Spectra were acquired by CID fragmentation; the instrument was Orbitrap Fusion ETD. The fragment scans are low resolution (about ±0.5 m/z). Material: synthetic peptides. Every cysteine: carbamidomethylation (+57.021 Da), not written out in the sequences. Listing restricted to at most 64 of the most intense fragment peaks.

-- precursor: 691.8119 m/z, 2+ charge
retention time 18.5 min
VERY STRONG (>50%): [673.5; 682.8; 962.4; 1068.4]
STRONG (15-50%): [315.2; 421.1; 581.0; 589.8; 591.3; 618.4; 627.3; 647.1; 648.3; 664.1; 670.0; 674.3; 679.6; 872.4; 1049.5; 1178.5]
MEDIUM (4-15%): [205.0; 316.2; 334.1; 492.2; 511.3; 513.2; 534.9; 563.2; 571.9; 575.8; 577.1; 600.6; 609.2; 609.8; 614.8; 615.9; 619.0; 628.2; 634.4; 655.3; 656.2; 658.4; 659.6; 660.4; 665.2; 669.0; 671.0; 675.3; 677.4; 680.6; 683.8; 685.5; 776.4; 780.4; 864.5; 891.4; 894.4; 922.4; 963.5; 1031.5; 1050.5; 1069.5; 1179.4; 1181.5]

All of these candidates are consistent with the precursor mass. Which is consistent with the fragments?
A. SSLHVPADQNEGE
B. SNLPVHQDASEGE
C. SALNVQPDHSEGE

Select B (SNLPVHQDASEGE). b and y ions matched: 8 for A, 19 for B and 10 for C.

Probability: 99%
Identified fragments: 205.0 y2, 315.2 b3, 334.1 y3, 421.1 y4, 492.2 y5, 511.3 b5, 534.9 y10²⁺, 589.8 b11²⁺, 591.3 y11²⁺, 618.4 b12²⁺, 648.3 b6, 682.8 parent-H2O²⁺, 776.4 b7, 872.4 y8, 891.4 b8, 962.4 b9, 963.5 b9 isotope, 1031.5 b10-H2O, 1049.5 b10, 1068.4 y10, 1069.5 y10 isotope, 1178.5 b11, 1179.4 b11 isotope, 1181.5 y11